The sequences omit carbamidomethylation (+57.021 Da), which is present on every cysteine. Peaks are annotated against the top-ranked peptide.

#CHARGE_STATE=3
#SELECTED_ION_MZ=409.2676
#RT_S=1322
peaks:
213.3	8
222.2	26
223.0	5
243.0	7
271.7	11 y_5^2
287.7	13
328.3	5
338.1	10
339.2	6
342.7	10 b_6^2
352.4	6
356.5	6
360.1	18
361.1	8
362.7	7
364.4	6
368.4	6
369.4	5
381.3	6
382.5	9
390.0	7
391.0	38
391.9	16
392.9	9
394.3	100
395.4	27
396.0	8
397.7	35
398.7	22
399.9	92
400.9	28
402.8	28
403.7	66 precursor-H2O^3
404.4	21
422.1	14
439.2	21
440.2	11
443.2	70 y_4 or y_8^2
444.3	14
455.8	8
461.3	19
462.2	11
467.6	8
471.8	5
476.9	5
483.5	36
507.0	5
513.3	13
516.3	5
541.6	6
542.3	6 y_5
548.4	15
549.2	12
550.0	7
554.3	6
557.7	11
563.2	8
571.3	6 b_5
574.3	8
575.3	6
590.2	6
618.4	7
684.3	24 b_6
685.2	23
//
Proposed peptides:
* KIVTEIVPAKK [95%]
Formula: C57H104N14O15; Calculated mass: 1224.7806 Da; Matched intensity: 18%; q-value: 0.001; Neutral mass: 1224.781 Da; Residues the ladder does not order: K1-E5, V7-K11

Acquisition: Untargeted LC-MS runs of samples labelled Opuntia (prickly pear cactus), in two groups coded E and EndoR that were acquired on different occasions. Protease: trypsin. Fragmented using CID. MS2 resolution: low (0.5 m/z tolerance).